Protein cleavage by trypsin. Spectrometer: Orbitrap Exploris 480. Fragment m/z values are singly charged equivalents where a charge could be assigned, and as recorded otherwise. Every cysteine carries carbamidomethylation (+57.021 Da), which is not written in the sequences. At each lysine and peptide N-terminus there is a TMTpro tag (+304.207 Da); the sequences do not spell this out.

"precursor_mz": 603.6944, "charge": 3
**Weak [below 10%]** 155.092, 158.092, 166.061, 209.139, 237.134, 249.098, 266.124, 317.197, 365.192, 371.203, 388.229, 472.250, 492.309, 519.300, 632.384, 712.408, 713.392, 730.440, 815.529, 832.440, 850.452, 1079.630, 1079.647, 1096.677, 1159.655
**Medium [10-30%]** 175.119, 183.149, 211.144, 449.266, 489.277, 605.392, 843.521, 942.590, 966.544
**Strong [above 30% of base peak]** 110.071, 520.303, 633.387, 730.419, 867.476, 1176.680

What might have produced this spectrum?
GSALPIVHQLTGGVR - 0.99

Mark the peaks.
110.071 -> Imm-H | 158.092 -> y1-NH3 | 175.119 -> y1 | 183.149 -> internal-LP-CO | 209.139 -> internal-VH-CO | 211.144 -> internal-LP | 237.134 -> internal-VH | 266.124 -> internal-HQ | 365.192 -> internal-VHQ | 371.203 -> y4-NH3 | 388.229 -> y4 | 449.266 -> b2 | 472.250 -> y5-NH3 | 489.277 -> y5 | 492.309 -> a3 | 520.303 -> b3 | 605.392 -> a4 | 633.387 -> b4 | 712.408 -> y7-H2O | 713.392 -> y7-NH3 | 730.419 -> y7 | 730.440 -> b5 | 815.529 -> a6 | 843.521 -> b6 | 850.452 -> y8-NH3 | 867.476 -> y8 | 942.590 -> b7 | 966.544 -> y9 | 1079.630 -> y10 | 1079.647 -> b8 | 1159.655 -> y11-NH3 | 1176.680 -> y11

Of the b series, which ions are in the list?
b2, b3, b4, b5, b6, b7 and b8.

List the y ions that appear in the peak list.
y1, y4, y5, y7, y8, y9, y10 and y11.